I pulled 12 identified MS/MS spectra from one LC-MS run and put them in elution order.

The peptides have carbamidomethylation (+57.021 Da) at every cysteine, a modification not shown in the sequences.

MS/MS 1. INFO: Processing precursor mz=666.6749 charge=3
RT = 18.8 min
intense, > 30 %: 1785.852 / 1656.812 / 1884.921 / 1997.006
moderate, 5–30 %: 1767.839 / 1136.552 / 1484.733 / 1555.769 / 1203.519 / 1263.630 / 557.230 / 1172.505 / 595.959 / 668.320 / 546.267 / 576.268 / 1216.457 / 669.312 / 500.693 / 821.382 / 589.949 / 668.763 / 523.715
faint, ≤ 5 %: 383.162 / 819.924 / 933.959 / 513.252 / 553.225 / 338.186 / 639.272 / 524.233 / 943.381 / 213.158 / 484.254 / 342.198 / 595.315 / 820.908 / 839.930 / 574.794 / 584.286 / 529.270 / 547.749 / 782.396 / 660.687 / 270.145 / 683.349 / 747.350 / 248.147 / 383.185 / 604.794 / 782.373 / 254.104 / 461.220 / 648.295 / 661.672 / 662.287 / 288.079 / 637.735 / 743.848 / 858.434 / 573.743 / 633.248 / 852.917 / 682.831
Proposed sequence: IVETAGYKPQEHVDHFK (very strong)
Theoretical neutral mass: 1997.0007 Da
Stretches of unproven order: G6-K8, P9-E11, H12-V13, D14-H15, F16-K17
Identified fragments:
mz,ion
213.158,b2
342.198,b3
383.185,y6-NH3^2
546.267,y4
595.959,y15^3
782.396,y6
852.917,b15^2
933.959,y16-H2O^2
1136.552,y9
1484.733,y12
1555.769,y13
1656.812,y14
1767.839,y15-H2O
1785.852,y15
1884.921,y16

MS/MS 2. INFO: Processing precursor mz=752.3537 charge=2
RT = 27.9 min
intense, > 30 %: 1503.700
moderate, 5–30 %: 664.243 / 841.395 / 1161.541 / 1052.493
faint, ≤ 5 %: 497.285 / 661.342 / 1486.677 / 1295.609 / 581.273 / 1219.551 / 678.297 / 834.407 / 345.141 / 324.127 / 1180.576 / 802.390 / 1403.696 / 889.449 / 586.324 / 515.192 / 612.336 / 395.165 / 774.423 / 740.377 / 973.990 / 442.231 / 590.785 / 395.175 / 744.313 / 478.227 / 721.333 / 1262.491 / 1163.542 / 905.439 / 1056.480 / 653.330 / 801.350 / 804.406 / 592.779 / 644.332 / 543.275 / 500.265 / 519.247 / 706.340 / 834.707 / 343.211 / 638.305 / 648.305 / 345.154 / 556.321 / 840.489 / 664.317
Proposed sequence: HADAGYDIALACAR (strong)
Theoretical neutral mass: 1502.6936 Da
Stretches of unproven order: H1-A2, G5-Y6, A9-R14
Identified fragments:
mz,ion
324.127,b3
395.165,b4
590.785,y11^2
648.305,y12^2
661.342,y6
774.423,y7
889.449,y8
1163.542,y11-NH3
1180.576,y11
1295.609,y12
1503.700,parent

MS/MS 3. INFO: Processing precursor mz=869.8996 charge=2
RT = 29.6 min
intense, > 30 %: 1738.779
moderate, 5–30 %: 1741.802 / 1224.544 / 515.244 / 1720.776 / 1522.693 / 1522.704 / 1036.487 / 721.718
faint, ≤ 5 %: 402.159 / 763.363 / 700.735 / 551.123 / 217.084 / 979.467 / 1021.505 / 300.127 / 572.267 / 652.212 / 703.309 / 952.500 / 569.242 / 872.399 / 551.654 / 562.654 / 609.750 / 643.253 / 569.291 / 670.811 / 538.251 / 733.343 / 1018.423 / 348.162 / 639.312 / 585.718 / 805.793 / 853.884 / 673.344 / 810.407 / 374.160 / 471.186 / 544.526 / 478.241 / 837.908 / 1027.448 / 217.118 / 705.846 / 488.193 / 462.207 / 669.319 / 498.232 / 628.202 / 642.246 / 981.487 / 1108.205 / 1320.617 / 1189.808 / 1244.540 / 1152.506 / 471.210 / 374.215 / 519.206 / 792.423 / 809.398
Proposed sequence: SEGGALGMGGNSGGLM(ox)TAR (strong)
Theoretical neutral mass: 1737.7774 Da
Stretches of unproven order: S1-E2, G4-A5, G10-S12, G13-R19
Identified fragments:
mz,ion
217.084,b2
402.159,b5
515.244,b6
572.267,b7
669.319,y14^2
703.309,b8
733.343,y16^2
979.467,y10
1018.423,b12
1036.487,y11
1224.544,y13
1320.617,y14-NH3
1522.704,y17
1738.779,parent

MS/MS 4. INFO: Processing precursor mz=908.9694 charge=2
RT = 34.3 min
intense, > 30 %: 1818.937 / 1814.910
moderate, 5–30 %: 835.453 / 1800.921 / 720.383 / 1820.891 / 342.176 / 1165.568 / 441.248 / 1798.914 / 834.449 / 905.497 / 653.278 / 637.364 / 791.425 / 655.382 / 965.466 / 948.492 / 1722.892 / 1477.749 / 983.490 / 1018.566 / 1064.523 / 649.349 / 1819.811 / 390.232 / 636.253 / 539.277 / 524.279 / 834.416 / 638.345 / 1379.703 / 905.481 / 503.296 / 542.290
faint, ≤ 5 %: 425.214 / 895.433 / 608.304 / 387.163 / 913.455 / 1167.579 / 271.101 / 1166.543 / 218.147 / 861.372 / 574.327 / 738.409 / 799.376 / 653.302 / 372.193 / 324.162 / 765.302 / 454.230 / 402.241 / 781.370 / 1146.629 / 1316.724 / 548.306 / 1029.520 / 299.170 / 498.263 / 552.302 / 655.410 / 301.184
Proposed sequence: NNGTNGLQLAPYATVQR (strong)
Theoretical neutral mass: 1815.9228 Da
Stretches of unproven order: N1-T4, G6-L7, P11-Y12, V15-R17
Identified fragments:
mz,ion
387.163,b4
402.241,y3
503.296,y4
574.327,y5
653.302,b7-H2O
781.370,b8-H2O
799.376,b8
834.449,y7
895.433,b9-NH3
905.481,y8
965.466,b10-H2O
983.490,b10
1018.566,y9
1146.629,y10
1316.724,y12

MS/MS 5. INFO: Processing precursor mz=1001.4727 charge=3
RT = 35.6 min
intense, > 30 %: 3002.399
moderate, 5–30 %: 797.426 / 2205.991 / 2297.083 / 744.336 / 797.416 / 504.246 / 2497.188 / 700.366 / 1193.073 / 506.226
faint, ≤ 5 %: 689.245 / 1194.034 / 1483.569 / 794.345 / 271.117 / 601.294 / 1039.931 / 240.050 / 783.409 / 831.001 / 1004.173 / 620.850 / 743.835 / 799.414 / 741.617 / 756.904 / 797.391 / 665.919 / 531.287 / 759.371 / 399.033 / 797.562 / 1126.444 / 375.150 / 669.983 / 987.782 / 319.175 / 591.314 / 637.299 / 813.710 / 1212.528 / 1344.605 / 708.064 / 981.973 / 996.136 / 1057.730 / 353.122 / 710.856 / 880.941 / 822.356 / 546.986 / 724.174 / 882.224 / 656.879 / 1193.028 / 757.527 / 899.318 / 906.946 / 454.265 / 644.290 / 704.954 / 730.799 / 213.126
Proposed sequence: ATFGELSGEPAKVETPDTMDEPPVGQSGR (strong)
Theoretical neutral mass: 3001.3975 Da
Stretches of unproven order: A1-E5, L6-S7, G8-T15, P16-D17, T18-E21, P23-V24, G25-Q26, S27-R29
Identified fragments:
mz,ion
319.175,y3
504.246,y5
506.226,b5
601.294,b6-H2O
637.299,y12^2
689.245,int(PDTMDE)
700.366,y7
759.371,b15^2
797.426,y8
906.946,b18-H2O^2
2205.991,b21
2297.083,y22
2497.188,y24
3002.399,parent

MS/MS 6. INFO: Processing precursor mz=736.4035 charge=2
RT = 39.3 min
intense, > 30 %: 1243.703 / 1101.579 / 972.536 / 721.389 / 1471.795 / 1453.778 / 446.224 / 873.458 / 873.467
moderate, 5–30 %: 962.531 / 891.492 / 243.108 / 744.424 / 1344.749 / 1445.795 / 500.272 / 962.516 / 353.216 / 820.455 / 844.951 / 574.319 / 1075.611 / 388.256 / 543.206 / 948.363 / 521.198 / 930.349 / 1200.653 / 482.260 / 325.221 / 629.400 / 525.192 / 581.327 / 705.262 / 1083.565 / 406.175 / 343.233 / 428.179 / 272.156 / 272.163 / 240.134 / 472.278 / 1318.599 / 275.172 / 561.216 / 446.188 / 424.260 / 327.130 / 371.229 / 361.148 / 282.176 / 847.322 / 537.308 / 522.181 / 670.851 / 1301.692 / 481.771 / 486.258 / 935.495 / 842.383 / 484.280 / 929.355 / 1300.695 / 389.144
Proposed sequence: LGTVEVEDQLLGAK (very strong)
Theoretical neutral mass: 1470.7930 Da
Stretches of unproven order: L1-G2, Q9-L10, G12-K14
Identified fragments:
mz,ion
272.163,b3
275.172,y3
343.233,a4
353.216,b4-H2O
371.229,b4
388.256,y4
472.278,a5
482.260,b5-H2O
500.272,b5
581.327,b6-H2O
629.400,y6
670.851,y13-H2O^2
744.424,y7
873.467,y8
972.536,y9
1083.565,y10-H2O
1101.579,y10
1200.653,y11
1301.692,y12
1471.795,parent
Probably co-isolated: NGAYDGDATTPALAAVFKPSDK, charge 3, m/z 737.03; its peaks: b3 243.108, b4 406.175, y4 446.224, b5 521.198, y5 574.319, y6 721.389, y7 820.455, y8 891.492, y9 962.531, y10 1075.611, y12 1243.703, b14 1318.599, y13 1344.749, y14 1445.795

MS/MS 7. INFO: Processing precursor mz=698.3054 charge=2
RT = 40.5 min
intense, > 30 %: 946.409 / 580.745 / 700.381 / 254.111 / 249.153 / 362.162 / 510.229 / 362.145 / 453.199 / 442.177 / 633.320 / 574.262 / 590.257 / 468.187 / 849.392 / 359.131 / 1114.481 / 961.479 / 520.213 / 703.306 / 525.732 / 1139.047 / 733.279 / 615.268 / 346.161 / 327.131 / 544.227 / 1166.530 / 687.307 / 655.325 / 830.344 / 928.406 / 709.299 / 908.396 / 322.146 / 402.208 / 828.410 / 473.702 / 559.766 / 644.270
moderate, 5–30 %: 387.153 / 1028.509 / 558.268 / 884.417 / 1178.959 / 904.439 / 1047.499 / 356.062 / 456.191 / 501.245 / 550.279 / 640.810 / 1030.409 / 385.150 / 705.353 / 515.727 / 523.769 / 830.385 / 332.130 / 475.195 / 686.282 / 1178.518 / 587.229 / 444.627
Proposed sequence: QAAM(ox)GVEGWTMQA (strong)
Theoretical neutral mass: 1394.5959 Da
Stretches of unproven order: Q1-G5, G8-W9, T10-A13
Identified fragments:
mz,ion
254.111,b3-NH3
332.130,y3-NH3
475.195,b5
574.262,b6
686.282,b7-NH3
703.306,b7
928.406,b9-H2O
946.409,b9

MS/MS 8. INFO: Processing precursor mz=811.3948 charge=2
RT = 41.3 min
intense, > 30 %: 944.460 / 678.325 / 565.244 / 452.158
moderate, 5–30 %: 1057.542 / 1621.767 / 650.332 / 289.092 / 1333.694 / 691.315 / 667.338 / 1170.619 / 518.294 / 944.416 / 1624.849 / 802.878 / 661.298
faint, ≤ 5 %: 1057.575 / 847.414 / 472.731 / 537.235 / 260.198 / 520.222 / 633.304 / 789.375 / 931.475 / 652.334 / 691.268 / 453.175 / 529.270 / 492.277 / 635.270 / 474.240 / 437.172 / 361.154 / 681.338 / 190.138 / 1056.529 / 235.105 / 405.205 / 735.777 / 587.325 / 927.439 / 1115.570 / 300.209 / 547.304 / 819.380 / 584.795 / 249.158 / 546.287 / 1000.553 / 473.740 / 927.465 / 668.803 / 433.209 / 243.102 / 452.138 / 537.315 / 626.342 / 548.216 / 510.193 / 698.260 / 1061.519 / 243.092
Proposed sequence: CQYLLPGVAEMGQR (strong)
Theoretical neutral mass: 1620.7752 Da
Stretches of unproven order: C1-Q2, G7-V8, A9-R14
Identified fragments:
mz,ion
289.092,b2
452.158,b3
472.731,y9^2
518.294,int(QYLL)
529.270,y10^2
548.216,b4-NH3
565.244,b4
650.332,a5
661.298,b5-NH3
667.338,y12^2
678.325,b5
691.315,y6
802.878,parent-NH3^2
847.414,y8
927.439,y9-NH3
931.475,b8
944.460,y9
1057.542,y10
1170.619,y11
1333.694,y12
1621.767,parent

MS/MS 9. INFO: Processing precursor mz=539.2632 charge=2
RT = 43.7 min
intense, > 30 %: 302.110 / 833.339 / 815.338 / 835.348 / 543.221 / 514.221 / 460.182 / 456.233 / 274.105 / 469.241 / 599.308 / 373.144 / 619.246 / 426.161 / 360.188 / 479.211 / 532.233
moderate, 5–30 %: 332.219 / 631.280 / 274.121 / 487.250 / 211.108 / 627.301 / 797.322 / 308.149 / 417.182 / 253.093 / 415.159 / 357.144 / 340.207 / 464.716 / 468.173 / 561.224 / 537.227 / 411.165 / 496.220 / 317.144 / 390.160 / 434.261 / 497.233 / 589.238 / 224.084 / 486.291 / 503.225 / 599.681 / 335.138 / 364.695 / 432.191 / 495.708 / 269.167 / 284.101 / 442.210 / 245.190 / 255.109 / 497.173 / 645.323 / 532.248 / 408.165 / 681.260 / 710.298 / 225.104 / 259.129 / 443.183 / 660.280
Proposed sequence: DWASTGQSIL (very strong)
Theoretical neutral mass: 1076.5138 Da
Stretches of unproven order: D1-W2, G6-Q7
Identified fragments:
mz,ion
245.190,y2
274.121,a2
284.101,b2-H2O
302.110,b2
317.144,int(ASTG)
332.219,y3
373.144,b3
460.182,b4
543.221,b5-H2O
561.224,b5
815.338,b8-H2O
833.339,b8

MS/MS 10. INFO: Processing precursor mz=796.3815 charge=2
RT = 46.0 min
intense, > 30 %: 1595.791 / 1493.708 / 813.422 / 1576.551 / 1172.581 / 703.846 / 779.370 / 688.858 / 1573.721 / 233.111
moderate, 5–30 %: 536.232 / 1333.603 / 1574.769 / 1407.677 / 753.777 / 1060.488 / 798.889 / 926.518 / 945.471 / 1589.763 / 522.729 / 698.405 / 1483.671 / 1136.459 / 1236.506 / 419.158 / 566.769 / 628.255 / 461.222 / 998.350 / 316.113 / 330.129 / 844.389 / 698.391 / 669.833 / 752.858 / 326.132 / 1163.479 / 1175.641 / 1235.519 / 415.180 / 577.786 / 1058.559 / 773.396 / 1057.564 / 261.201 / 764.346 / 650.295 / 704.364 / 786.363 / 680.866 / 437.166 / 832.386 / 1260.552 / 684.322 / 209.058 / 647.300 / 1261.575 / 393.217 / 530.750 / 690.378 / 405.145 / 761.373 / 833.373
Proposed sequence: EFIQENALDAEVDV (strong)
Theoretical neutral mass: 1590.7413 Da
Stretches of unproven order: E1-E5, N6-A7, D13-V14
Identified fragments:
mz,ion
233.111,y2
461.222,y4
647.300,b5
832.386,b7
945.471,b8
1060.488,b9
1260.552,b11
Probably co-isolated: VSAYDMLDHMAVLK, charge 2, m/z 796.89; its peaks: b5 536.232, y7 813.422, b10 1163.479, y10 1172.581, y13 1493.708

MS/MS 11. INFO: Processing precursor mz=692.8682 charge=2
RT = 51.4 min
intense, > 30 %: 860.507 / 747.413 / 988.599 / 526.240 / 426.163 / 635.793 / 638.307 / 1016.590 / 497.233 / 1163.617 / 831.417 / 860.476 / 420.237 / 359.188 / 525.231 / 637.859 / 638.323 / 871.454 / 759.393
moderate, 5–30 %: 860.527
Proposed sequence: (pyro)-QADAGVINLTPFR (strong)
Theoretical neutral mass: 1383.7147 Da
Stretches of unproven order: Q1-A4, N8-R13
Identified fragments:
mz,ion
426.163,b5
497.233,a6
525.231,b6
638.307,b7
747.413,y6
860.507,y7
1016.590,y9

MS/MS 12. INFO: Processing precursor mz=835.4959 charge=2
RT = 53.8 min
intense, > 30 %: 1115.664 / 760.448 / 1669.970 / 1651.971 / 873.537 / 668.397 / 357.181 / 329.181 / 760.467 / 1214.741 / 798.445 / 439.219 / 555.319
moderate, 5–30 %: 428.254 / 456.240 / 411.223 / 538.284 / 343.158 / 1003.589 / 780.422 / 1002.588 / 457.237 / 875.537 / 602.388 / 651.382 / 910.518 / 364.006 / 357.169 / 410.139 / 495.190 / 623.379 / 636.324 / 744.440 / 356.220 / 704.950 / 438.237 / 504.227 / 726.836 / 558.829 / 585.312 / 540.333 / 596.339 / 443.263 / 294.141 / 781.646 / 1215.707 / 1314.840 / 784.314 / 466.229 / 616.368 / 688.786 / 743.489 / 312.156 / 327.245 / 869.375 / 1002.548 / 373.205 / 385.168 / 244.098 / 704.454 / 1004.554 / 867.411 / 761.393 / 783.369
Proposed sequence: QDIVVLELGTLQTLK (strong)
Theoretical neutral mass: 1668.9662 Da
Stretches of unproven order: Q1-I3, G9-T10, L11-K15
Identified fragments:
mz,ion
329.181,a3
356.220,int(LEL)
357.181,b3
438.237,b4-H2O
439.219,b4-NH3
456.240,b4
538.284,b5-NH3
555.319,b5
602.388,y5
651.382,b6-NH3
668.397,b6
704.950,y13-H2O^2
760.448,y7
780.422,b7-NH3
873.537,y8
910.518,b8
1002.588,y9
1003.589,y9 iso1
1115.664,y10
1214.741,y11
1669.970,parent

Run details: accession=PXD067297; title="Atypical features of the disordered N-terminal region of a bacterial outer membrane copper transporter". The sample under study is from Caulobacter vibrioides NA1000. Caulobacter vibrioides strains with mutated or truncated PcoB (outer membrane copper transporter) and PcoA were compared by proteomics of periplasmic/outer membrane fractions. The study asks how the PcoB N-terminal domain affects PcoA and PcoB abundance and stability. The sample: strain: NA1000; medium: PYE. enzyme=trypsin. The instrument in this experiment was timsTOF Pro.